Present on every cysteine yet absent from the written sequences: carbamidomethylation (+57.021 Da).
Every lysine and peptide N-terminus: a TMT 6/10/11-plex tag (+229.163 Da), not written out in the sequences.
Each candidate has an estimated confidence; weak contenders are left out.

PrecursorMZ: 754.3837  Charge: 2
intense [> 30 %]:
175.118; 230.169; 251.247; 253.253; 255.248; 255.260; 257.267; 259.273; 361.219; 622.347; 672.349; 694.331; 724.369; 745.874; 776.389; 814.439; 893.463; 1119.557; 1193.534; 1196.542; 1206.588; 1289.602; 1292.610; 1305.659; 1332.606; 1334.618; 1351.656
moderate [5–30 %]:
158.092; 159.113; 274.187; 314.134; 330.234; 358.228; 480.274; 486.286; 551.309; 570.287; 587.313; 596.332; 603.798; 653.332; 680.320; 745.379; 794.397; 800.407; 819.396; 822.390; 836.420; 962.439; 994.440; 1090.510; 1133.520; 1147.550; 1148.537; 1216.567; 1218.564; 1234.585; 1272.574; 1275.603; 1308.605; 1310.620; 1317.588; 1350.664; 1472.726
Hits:
1. RNADQEGM(ox)SVR (confidence 90%)
Molecular formula: C56[13C]4H103N20[15N]O22S | Theoretical neutral mass: 1506.7412 Da | Bonds covered: 5 of 10 | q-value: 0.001 | Source protein: SAM domain-containing protein (MGAL_10B066679, A0A8B6C733) | Residues the ladder does not order: R1-D4, E6-M8
Fragment assignments: 158.092 (y1-NH3) | 175.118 (y1) | 274.187 (y2) | 361.219 (y3) | 694.331 (y6) | 745.379 (prec-H2O²⁺) | 745.874 (prec-NH3²⁺) | 814.439 (b5) | 822.390 (y7) | 1119.557 (a8) | 1147.550 (b8) | 1206.588 (a9) | 1216.567 (b9-H2O) | 1234.585 (b9)

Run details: Material from Mytilus galloprovincialis was analysed. Experimental condition: material: oocytes; multiplexed conditions: seawater control, DMSO 1.5 M, ethylene glycol 1.5 M, each cryoprotectant with flash freezing or monitored slow freezing; fraction: 1. Peptides were produced with trypsin as the protease. Mass spectrometer: LTQ Orbitrap Elite.